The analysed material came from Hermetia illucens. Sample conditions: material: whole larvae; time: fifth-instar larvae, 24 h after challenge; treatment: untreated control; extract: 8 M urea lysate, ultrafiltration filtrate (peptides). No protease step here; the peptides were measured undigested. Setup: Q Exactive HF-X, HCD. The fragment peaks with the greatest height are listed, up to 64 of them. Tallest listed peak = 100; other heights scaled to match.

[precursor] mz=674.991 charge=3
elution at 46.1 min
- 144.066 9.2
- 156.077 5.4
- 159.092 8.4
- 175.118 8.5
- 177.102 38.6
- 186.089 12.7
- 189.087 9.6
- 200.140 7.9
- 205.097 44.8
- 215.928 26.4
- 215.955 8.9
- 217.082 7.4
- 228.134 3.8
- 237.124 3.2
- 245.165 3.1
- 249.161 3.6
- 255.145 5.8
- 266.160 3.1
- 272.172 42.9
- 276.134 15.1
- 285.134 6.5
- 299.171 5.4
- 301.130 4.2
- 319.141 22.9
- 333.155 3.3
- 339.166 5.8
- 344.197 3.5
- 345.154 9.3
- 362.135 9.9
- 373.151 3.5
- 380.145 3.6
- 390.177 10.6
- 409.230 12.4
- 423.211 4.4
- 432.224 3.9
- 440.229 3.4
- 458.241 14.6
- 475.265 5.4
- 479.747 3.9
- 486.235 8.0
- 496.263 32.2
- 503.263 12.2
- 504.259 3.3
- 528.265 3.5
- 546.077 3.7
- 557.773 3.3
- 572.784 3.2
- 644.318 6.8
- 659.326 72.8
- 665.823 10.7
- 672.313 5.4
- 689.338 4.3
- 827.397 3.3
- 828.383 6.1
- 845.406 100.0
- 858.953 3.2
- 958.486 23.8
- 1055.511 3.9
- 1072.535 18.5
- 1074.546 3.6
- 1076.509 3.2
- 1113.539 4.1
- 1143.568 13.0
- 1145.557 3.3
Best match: DTYIFHKSEADVNAIHY
Assignment confidence: good
Modified residues: none | Matched intensity: 10% | Backbone bonds with an ion: 5 of 16 | Protein: Uncharacterized protein (HERILL_LOCUS7955, A0A7R8UQI8)
Peak assignments: {"a(2)": 189.087, "b(2)": 217.082, "y(2)-H2O": 301.130, "y(2)": 319.141, "b(3)-H2O": 362.135, "b(3)": 380.145, "y(3)": 432.224, "y(4)": 503.263}